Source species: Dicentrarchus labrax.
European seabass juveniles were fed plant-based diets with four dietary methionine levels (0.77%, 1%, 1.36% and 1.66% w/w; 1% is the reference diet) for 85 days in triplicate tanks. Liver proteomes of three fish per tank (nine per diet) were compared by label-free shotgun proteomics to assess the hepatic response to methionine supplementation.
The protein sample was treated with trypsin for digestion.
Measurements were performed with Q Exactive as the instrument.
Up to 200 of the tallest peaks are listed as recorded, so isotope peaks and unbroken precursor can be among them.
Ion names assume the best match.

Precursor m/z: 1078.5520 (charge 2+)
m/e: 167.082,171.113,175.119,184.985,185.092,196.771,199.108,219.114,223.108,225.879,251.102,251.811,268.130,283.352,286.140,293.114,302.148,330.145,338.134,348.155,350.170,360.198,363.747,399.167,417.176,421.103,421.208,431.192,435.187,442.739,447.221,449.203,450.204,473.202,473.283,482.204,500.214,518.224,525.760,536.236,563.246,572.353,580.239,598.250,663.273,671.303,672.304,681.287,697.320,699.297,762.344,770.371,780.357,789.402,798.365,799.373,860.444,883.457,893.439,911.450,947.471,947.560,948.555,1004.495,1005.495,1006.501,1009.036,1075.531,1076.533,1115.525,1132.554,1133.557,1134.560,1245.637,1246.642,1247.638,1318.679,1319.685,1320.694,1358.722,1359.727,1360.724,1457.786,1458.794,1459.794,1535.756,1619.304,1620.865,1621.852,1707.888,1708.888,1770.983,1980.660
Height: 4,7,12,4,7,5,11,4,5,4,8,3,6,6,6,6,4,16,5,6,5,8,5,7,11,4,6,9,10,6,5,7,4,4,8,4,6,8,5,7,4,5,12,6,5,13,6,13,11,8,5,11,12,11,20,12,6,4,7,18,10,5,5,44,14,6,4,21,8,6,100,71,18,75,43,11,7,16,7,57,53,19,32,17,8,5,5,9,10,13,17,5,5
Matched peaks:
175.119  y1 +R
360.198  y3 +AN
473.283  y4 +L
572.353  y5 +V
789.402  y7 +GC(+57.02)
860.444  y8 +A
947.471  y9 +S
1004.495  y10 +G
1075.531  y11 +A
1132.554  y12 +G
1245.637  y13 +I
1358.722  y14 +I
1457.786  y15 +V
1620.865  y16 +Y
1707.888  y17 +S
199.108  b2 +TP
286.140  b3 +S
449.203  b4 +Y
536.236  b5 +S
699.297  b6 +Y
798.365  b7 +V
911.450  b8 +I
1115.525  y12-17
268.130  b3-18
431.192  b4-18
518.224  b5-18
681.287  b6-18
780.357  b7-18
893.439  b8-18
171.113  a2
421.208  a4
671.303  a6
770.371  a7
883.457  a8
167.082  int(PS-18)
185.092  int(PS)
223.108  int(SY-28)
251.102  int(SY)
330.145  int(PSY-18)
338.134  int(SYS)
348.155  int(PSY)
350.170  int(SYV)
435.187  int(PSYS)
598.250  int(PSYSY)
697.320  int(PSYSYV)
450.204  b4 iso1
672.304  a6 iso1
799.373  b7 iso1
1005.495  y10 iso1
1006.501  y10 iso2
1076.533  y11 iso1
1133.557  y12 iso1
1134.560  y12 iso2
1246.642  y13 iso1
1247.638  y13 iso2
1359.727  y14 iso1
1360.724  y14 iso2
1458.794  y15 iso1
1459.794  y15 iso2
1708.888  y17 iso1
Suggested sequence: TPSYSYVIIGAGSAGC(+57.02)VLANR
ID confidence: 90%
Alternative assignments: -
Calculated mass: 2155.0732 Da | Precursor error: +7.5 ppm | Explained intensity: 84% | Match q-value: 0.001 | Species: Dicentrarchus labrax